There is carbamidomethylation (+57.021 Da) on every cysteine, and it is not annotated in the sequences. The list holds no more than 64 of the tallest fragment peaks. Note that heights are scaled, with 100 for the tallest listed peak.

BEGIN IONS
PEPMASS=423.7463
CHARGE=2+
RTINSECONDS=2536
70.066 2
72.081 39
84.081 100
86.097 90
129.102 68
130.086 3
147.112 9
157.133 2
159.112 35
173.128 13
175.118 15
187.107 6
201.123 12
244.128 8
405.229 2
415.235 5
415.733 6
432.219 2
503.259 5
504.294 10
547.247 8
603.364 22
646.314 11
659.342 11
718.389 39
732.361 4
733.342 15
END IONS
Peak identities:
- 175.118: y1
- 405.229: y3
- 504.294: y4
- 603.364: y5
- 718.389: y6
- 244.128: b2
- 415.235: parent-NH3 2+
- 72.081: immonium V
- 84.081: immonium K-NH3
- 415.733: parent-NH3 2+ M+1
Peptide call: KDVVVMR 0.99
Modified residues: none
Molecular formula: C36H67N11O10S
Mass error: -1.5 ppm
Matched intensity: 45%
Bonds covered: 5 of 6
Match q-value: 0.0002
Protein: Arginine biosynthesis bifunctional protein ArgJ (argJ, P59612)
Residues: 32-38
Residues the ladder does not order: V5-M6

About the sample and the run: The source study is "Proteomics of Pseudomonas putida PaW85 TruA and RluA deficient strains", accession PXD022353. Sample origin: Pseudomonas putida KT2440. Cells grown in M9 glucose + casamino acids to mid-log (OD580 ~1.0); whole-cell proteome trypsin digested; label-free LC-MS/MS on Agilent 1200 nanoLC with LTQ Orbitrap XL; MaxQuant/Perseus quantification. Experimental condition: strain: PaW85 (KT2440 isogenic); material: whole cells; genotype: wild type; medium: M9 glucose + casamino acids; time: mid-log phase. Proteins were cut into peptides with trypsin. Measured on LTQ Orbitrap XL.